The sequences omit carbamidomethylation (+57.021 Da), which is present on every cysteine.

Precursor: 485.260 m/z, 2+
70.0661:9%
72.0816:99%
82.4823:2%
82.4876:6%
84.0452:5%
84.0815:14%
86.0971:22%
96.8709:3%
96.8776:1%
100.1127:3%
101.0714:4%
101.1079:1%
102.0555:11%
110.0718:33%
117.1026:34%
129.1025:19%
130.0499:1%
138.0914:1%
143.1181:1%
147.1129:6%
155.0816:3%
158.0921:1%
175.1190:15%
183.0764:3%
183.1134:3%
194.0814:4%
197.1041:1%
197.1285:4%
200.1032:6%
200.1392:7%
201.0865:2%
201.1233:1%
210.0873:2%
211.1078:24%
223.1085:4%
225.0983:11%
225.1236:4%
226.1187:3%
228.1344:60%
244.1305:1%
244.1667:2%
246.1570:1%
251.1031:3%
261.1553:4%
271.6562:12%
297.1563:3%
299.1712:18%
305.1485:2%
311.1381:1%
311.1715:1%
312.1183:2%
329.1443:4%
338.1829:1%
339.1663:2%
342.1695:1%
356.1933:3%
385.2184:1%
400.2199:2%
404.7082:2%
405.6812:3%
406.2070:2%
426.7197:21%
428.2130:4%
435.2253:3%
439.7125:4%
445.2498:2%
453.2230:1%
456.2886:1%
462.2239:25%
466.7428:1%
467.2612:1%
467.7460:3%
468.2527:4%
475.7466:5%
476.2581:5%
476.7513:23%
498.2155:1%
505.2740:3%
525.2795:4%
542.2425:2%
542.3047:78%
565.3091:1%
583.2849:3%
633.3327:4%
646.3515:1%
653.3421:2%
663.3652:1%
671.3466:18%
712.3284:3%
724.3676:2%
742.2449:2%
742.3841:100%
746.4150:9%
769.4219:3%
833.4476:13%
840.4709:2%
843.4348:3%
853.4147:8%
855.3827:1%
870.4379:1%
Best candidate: VQAEPAQAR, 99%
Modifications: none
Formula: C40H68N14O14
Explained intensity: 60%
Fragment ions: 175.1190 (y1), 246.1570 (y2), 445.2498 (y4), 542.3047 (y5), 271.6562 (y5(2+)), 671.3466 (y6), 742.3841 (y7), 870.4379 (y8), 228.1344 (b2), 299.1712 (b3), 428.2130 (b4), 724.3676 (b7), 158.0921 (y1-NH3), 525.2795 (y5-NH3), 653.3421 (y6-H2O), 853.4147 (y8-NH3), 426.7197 (y8-H2O(2+)), 211.1078 (b2-NH3), 200.1392 (a2), 400.2199 (a4), 476.2581 (p-H2O(2+)), 183.0764 (int AE-H2O), 200.1032 (int QA), 201.0865 (int AE), 297.1563 (int PAQ), 329.1443 (int QAE), 70.0661 (P immonium), 72.0816 (V immonium), 84.0452 (E-H2O immonium), 101.0714 (Q immonium), 102.0555 (E immonium)

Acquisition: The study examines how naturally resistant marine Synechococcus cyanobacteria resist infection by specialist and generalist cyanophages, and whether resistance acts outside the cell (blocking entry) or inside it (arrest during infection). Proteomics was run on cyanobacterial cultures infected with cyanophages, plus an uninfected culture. The sample: organism: Synechococcus; treatment: cyanophage infection. enzyme=trypsin. MS instrument: Q Exactive | fragmentation: HCD.